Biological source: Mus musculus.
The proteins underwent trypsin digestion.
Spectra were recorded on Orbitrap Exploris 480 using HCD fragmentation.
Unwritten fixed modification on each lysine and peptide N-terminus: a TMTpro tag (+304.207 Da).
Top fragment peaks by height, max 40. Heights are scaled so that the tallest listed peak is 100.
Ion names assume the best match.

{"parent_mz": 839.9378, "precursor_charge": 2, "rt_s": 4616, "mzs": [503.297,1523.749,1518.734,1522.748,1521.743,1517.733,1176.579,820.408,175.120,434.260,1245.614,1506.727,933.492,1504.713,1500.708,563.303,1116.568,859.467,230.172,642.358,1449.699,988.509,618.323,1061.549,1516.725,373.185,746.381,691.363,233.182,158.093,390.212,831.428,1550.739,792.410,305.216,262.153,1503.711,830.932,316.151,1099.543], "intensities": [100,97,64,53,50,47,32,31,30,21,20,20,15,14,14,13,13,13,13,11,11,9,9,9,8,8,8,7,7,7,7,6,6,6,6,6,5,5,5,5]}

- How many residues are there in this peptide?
  It contains 11 residues.

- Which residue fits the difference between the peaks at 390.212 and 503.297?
  With a residue mass of 113.084, leucine or isoleucine (L/I) matches the gap of 113.085.

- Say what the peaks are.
  y1 +R	175.120
y2 +S	262.153
y3 +Q	390.212
y4 +I	503.297
y5 +D	618.323
y6 +Q	746.381
y7 +L	859.467
y8 +E	988.509
y9 +Q	1116.568
y10 +E	1245.614
b1 +E	434.260
b2 +E	563.303
b3 +Q	691.363
b4 +E	820.408
b5 +L	933.492
b6 +Q	1061.549
b7 +D	1176.579
y1-NH3	158.093
y3-NH3	373.185
y9-NH3	1099.543
a4	792.410
precursor-H2O++	830.932
precursor-NH3++	831.428
tag ion	305.216

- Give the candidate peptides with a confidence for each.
  1. EEQELQDIQSR, 99%

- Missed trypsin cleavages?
  No missed cleavages.

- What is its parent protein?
  Neuronal membrane glycoprotein M6-b (Gpm6b, P35803), residues 309 to 319.

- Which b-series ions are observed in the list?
  b1, b2, b3, b4, b5, b6 and b7.

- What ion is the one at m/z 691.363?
  That peak, m/z 691.363, is b3: the first 3 residues (EEQ), charge 1+.